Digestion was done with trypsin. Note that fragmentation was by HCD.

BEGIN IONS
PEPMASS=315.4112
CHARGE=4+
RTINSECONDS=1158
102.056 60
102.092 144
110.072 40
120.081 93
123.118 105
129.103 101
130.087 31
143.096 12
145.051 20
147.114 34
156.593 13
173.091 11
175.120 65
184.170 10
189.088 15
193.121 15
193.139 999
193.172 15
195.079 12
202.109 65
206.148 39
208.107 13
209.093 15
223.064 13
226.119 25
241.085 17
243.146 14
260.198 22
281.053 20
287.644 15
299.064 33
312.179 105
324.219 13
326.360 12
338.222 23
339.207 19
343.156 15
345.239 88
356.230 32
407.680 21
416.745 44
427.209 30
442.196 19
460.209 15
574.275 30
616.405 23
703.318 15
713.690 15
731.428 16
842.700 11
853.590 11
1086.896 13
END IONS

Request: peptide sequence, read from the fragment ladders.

Precursor (4+) at m/z 315.4112: neutral mass 1257.616 Da.

y series, reading in from the C-terminus, initial value water plus a proton (19.018):
y1 175.120: +156.102 = R
y2 312.179: +137.059 = H
y3 427.209: +115.030 = D
y4 574.275: +147.066 = F
y5 703.318: +129.043 = E
From the last y ion to the whole peptide (MH+): 555.30 = an open gap

b fragments, read from the N-terminus, starting with one proton (1.007):
b2 243.146: +242.139 = a gap (could be E + L/I, or K + N, in either order)
b3 356.230: +113.084 = L/I

Across the two ladders, b 356.230 to the complement of y 703.318: 200.08 = a gap (could be A + E, in either order)

Putting the steps together: (242.139 Da)L(200.08 Da)EFDHR. This is not a full sequence. Any L could be I.

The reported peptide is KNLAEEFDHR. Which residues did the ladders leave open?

KN accounts for the 242.139 gap (calc. 242.138).
AE accounts for the 200.08 gap (calc. 200.080).
Whole peptide: calculated 1257.610 Da, measured 1257.616.

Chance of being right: 0.99
Marked peaks:
y1 +R	175.120
y2 +H	312.179
y2++	156.593
y3 +D	427.209
y4 +F	574.275
y4++	287.644
y5 +E	703.318
b2 +KN	243.146
b3 +L	356.230
y5-H2O++	343.156
y6-H2O++	407.680
b2-NH3	226.119
b3-H2O	338.222
b3-NH3	339.207
imm E	102.056
imm H	110.072
imm F	120.081